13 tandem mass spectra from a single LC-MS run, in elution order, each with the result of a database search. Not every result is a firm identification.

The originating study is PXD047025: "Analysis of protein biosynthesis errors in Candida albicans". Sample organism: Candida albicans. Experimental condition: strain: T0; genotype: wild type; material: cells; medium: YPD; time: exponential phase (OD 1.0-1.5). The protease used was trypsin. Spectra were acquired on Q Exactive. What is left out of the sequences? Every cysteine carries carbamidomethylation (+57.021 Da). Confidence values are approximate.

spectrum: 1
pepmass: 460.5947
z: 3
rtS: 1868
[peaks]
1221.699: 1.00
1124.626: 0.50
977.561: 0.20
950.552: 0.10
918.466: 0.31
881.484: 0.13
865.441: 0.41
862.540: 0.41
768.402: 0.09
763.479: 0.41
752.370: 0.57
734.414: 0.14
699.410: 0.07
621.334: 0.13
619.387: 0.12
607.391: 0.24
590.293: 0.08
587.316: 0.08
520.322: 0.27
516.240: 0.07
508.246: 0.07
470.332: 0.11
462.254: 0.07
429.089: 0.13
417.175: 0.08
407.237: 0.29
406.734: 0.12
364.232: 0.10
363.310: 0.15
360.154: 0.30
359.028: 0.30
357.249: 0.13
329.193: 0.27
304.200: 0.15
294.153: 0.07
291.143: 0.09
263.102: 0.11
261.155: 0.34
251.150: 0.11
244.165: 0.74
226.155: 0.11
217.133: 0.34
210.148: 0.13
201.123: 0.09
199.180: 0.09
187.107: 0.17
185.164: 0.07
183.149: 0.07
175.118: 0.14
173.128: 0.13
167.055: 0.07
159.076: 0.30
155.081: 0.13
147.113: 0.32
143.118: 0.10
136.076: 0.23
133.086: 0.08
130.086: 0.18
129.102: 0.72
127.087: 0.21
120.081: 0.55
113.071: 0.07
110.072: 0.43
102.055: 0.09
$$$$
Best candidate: TGPFDVGVHLLPK, confident
Modified residues: none
Error: +1.0 ppm
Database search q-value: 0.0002
From protein: Adenosylhomocysteinase (SAH1, P83783)
Position in protein: 394-406
Fragment assignments: 110.072 -> imm(H), 120.081 -> imm(F), 127.087 -> internal GP-28, 129.102 -> y1-18, 130.086 -> y1-17, 147.113 -> y1, 155.081 -> internal GP, 159.076 -> b2, 226.155 -> y2-18, 244.165 -> y2, 251.150 -> internal HL, 263.102 -> internal FD, 294.153 -> internal GVH, 304.200 -> y5^2+, 357.249 -> y3, 360.154 -> internal PFD, 364.232 -> internal HLL, 407.237 -> internal GVHL, 417.175 -> internal GPFD, 470.332 -> y4, 516.240 -> internal PFDVG, 607.391 -> y5, 763.479 -> y7, 862.540 -> y8, 977.561 -> y9, 1124.626 -> y10, 1221.699 -> y11

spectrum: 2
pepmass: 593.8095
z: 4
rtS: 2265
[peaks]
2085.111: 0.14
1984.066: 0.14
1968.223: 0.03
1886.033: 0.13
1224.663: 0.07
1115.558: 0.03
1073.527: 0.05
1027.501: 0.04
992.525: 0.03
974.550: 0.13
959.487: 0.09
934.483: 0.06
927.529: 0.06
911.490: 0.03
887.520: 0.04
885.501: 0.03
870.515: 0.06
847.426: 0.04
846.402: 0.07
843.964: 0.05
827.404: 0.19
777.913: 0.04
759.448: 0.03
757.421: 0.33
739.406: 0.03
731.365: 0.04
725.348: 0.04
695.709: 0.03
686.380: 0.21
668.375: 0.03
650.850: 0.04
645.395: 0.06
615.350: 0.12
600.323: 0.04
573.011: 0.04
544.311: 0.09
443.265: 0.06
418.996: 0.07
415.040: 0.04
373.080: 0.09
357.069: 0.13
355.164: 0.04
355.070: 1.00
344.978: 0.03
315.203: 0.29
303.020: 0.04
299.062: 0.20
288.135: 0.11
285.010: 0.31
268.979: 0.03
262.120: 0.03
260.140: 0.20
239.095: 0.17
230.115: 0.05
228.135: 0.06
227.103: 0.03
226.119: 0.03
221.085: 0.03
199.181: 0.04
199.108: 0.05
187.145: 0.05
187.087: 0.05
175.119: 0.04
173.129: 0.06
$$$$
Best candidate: TWTPENYKKPEQIAAATGAPAK, fairly confident
Modified residues: none
Error: -3.5 ppm
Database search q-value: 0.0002
From protein: Serine--tRNA ligase, cytoplasmic (SES1, Q9HGT6)
Position in protein: 130-151
Fragment assignments: 226.119 -> internal GAP, 230.115 -> internal ATG, 260.140 -> a2, 288.135 -> b2, 315.203 -> y3, 355.164 -> internal PEQ, 443.265 -> y5, 544.311 -> y6, 615.350 -> y7, 668.375 -> y8-18, 686.380 -> y8, 695.709 -> y20^3+, 739.406 -> y9-18, 757.421 -> y9, 870.515 -> y10, 992.525 -> y19^2+, 1224.663 -> y13, 1984.066 -> y19, 2085.111 -> y20

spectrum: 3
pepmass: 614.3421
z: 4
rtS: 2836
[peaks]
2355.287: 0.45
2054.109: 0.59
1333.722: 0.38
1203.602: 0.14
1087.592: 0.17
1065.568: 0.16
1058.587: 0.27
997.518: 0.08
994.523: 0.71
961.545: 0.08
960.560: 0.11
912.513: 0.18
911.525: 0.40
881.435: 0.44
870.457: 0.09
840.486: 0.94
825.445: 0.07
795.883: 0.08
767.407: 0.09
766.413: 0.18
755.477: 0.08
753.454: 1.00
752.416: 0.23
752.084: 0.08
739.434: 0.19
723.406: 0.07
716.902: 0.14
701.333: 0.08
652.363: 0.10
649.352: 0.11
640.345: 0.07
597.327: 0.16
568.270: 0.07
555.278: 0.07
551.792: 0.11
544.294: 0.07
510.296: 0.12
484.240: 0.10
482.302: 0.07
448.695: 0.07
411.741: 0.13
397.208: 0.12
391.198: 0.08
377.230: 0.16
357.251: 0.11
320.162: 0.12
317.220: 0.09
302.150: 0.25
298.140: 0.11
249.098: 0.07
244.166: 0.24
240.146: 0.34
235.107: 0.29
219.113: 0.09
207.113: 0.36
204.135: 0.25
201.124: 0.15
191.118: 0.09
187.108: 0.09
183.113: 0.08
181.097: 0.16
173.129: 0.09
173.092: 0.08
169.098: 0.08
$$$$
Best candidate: VTSLHELNKVIFRDQASQALGK, fairly confident
Modified residues: none
Error: +0.1 ppm
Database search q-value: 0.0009
From protein: Mitochondrial thiamine pyrophosphate carrier 1 (YHM1, A0A1D8PPR4)
Position in protein: 50-71
Fragment assignments: 173.129 -> a2, 183.113 -> b2-18, 187.108 -> y2-17, 201.124 -> b2, 204.135 -> y2, 317.220 -> y3, 716.902 -> y13^2+, 752.084 -> y20^3+, 1333.722 -> y12, 2054.109 -> y18, 2355.287 -> y21

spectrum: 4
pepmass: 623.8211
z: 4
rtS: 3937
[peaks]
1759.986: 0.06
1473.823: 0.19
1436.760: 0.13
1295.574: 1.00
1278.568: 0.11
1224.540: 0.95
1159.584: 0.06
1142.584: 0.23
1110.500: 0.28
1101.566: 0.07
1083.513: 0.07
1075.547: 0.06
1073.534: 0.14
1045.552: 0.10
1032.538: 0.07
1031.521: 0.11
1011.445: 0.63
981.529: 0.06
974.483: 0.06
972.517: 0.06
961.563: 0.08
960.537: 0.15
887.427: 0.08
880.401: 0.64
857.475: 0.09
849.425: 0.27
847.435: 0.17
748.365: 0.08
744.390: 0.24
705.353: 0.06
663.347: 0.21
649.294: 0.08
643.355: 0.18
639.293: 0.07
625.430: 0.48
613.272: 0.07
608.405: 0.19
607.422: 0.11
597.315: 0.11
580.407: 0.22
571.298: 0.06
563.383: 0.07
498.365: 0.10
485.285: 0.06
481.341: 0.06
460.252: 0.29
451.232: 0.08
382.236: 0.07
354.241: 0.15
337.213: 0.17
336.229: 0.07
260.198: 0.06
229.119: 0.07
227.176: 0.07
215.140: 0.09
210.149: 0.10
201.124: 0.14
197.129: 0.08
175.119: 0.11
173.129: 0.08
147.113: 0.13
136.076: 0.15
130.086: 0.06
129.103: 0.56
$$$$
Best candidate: VSFLREDPEFIQSSLFHPSTR, fairly confident
Modified residues: none
Error: +2.3 ppm
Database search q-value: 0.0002
From protein: NAD(+) diphosphatase (CAALFM_C602410WA, A0A1D8PPW7)
Position in protein: 34-54
Fragment assignments: 175.119 -> y1, 460.252 -> y4, 571.298 -> y10-18^2+, 597.315 -> y5, 744.390 -> y6, 847.435 -> b7, 857.475 -> y7, 1031.521 -> y9, 1073.534 -> b9, 1142.584 -> y10-17, 1159.584 -> y10

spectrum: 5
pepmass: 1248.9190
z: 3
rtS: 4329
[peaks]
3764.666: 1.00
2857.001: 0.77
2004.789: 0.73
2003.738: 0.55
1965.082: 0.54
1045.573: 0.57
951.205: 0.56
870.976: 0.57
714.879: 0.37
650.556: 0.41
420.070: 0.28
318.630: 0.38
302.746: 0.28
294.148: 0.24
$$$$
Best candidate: KAEDEEEDEGEIDETGLDPKDIEIVVEQTQVSR, tentative
Fragment assignments: 870.976 -> y15^2+, 1045.573 -> y9, 2004.789 -> b18

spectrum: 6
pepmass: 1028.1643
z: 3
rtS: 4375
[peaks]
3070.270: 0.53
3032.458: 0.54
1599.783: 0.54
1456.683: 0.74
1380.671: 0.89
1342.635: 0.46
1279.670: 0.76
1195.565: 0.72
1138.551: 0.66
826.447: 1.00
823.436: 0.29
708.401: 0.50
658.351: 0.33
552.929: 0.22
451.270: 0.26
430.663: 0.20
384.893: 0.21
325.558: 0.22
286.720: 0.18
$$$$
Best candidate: IRPAIQDDGGDIEFVNFNEEDGTVYLR, fairly confident
Modified residues: none
Error: +1.0 ppm
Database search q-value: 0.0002
From protein: Scaffold protein Nfu/NifU N-terminal domain-containing protein (CAALFM_CR07670WA, Q59N44)
Position in protein: 163-189
Fragment assignments: 451.270 -> y3, 708.401 -> y6, 823.436 -> y7, 1138.551 -> b11, 1195.565 -> y10, 1342.635 -> y11, 1380.671 -> b13, 1456.683 -> y12

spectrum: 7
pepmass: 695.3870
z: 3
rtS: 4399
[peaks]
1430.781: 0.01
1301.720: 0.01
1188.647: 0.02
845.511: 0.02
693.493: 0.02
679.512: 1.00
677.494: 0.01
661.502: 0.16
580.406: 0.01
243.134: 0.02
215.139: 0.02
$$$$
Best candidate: LELQGIELDDITELNIKK, fairly confident
Modified residues: none
Error: -1.0 ppm
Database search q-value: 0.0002
From protein: Mitochondrial 54S ribosomal protein YmL8 (MRPL8, Q59RQ4)
Position in protein: 148-165
Fragment assignments: 215.139 -> a2, 243.134 -> b2, 845.511 -> y7, 1188.647 -> y10, 1301.720 -> y11, 1430.781 -> y12

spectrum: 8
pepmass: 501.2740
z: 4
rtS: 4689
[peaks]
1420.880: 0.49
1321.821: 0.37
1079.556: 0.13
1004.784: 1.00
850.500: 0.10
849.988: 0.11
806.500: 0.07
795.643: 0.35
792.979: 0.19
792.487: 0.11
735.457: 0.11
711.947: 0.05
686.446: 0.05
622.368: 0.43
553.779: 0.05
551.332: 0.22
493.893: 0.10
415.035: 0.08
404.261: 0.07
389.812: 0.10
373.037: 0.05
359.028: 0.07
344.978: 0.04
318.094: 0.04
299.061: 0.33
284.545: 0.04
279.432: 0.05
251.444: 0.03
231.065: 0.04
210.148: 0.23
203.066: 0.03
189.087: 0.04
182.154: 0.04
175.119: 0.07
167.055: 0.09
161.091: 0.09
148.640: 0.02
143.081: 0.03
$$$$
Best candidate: TSDDYVLRVFAIAFTKR, confident
Modified residues: none
Error: -0.7 ppm
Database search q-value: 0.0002
From protein: Small ribosomal subunit protein eS1 (RPS1, P40910)
Position in protein: 129-145
Fragment assignments: 161.091 -> a2, 175.119 -> y1, 189.087 -> b2, 318.094 -> internal SDD, 404.261 -> y3, 551.332 -> y4, 622.368 -> y5, 735.457 -> y6, 792.487 -> y13^2+, 806.500 -> y7, 849.988 -> y14^2+, 1321.821 -> y11, 1420.880 -> y12

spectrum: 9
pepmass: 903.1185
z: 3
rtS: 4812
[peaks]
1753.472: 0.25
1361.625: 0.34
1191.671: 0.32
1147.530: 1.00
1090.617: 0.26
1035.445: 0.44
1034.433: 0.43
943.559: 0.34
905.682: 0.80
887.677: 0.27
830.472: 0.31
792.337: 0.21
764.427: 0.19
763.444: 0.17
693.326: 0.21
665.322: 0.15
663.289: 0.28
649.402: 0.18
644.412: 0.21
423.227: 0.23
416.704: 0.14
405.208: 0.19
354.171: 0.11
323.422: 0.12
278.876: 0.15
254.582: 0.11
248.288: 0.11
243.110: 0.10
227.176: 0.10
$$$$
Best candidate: VIDEQNPPLDLINVLNQEEETER, tentative
Fragment assignments: 405.208 -> y3, 663.289 -> y5, 792.337 -> y6, 1034.433 -> y8, 1035.445 -> y8 isotope, 1147.530 -> y9

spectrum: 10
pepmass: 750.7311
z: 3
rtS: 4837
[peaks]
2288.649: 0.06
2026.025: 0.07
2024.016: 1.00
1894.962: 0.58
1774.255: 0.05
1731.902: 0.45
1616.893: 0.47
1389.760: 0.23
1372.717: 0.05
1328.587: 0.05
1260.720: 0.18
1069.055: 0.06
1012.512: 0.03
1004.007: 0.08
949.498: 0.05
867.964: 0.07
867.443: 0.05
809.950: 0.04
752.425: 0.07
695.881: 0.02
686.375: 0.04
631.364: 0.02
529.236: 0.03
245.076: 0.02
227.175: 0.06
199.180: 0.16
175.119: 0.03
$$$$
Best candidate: LLEYDNIEGMVLLSELSRR, fairly confident
Modified residues: none
Error: -0.5 ppm
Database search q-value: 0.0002
From protein: Eukaryotic translation initiation factor 2 subunit alpha (SUI2, Q5AAU7)
Position in protein: 36-54
Fragment assignments: 175.119 -> y1, 199.180 -> a2, 227.175 -> b2, 686.375 -> y12-18^2+, 1004.007 -> y17-17^2+, 1012.512 -> y17^2+, 1069.055 -> y18^2+, 1260.720 -> y11, 1372.717 -> y12-17, 1389.760 -> y12, 1616.893 -> y14, 1731.902 -> y15, 1894.962 -> y16, 2024.016 -> y17

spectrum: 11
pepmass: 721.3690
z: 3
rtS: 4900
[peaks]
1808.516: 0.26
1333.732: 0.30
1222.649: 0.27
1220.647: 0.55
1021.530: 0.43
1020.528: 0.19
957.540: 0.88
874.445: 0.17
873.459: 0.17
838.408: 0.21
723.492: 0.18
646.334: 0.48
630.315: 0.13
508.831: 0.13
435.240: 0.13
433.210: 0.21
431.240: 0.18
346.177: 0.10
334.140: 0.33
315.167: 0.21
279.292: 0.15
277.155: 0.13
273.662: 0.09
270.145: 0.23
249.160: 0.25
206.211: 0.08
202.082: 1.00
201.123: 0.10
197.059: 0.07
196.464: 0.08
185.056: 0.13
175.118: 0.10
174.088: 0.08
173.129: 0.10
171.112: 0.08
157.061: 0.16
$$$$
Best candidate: SNLYSTYLSLFNISQHFK, fairly confident
Modified residues: none
Error: +0.4 ppm
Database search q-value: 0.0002
From protein: CID domain-containing protein (CAALFM_C210700CA, Q5A5P9)
Position in protein: 103-120
Fragment assignments: 173.129 -> internal LS-28, 174.088 -> a2, 185.056 -> b2-17, 201.123 -> internal LS, 202.082 -> b2, 277.155 -> y2-17, 315.167 -> b3, 431.240 -> y3, 646.334 -> y5, 873.459 -> y7, 1020.528 -> y8, 1220.647 -> y10, 1333.732 -> y11

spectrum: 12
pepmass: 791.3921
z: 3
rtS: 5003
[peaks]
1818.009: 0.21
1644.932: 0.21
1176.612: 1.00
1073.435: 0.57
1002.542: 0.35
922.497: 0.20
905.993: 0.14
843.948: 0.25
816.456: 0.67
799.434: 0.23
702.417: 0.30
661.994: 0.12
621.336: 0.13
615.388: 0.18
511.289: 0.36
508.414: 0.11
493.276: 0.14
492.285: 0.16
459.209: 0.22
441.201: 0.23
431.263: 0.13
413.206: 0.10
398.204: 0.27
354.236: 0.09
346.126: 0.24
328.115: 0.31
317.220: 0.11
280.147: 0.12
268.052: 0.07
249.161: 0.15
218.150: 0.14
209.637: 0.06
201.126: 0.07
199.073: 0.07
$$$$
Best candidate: YIGYDM[+15.9949]DQAIALWNSALNVAK, fairly confident
Modified residues: oxidation on M6
Error: +1.1 ppm
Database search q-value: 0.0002
From protein: S-adenosylmethionine-homocysteine S-methyltransferase (SAM4, A0A1D8PEB0)
Position in protein: 83-103
Fragment assignments: 201.126 -> y2-17, 218.150 -> y2, 249.161 -> a2, 317.220 -> y3, 431.263 -> y4, 615.388 -> y6, 702.417 -> y7, 799.434 -> y8-17, 816.456 -> y8, 1002.542 -> y9, 1073.435 -> b9

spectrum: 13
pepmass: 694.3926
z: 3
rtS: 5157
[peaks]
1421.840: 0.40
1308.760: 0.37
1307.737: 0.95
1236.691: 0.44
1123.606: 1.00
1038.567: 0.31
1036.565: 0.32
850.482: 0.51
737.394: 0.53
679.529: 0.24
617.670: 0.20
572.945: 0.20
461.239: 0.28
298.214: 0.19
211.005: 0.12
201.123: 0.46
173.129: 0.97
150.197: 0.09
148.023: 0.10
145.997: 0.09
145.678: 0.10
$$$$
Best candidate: TVEFAIIALSSVIGTEFRK, fairly confident
Modified residues: none
Error: -0.4 ppm
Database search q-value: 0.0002
From protein: Proteasome subunit alpha type (SCL1, A0A1D8PJ20)
Position in protein: 197-215
Fragment assignments: 173.129 -> a2, 201.123 -> b2, 298.214 -> internal AII, 461.239 -> internal EFAI, 737.394 -> y6, 850.482 -> y7, 1036.565 -> y9, 1123.606 -> y10, 1236.691 -> y11, 1307.737 -> y12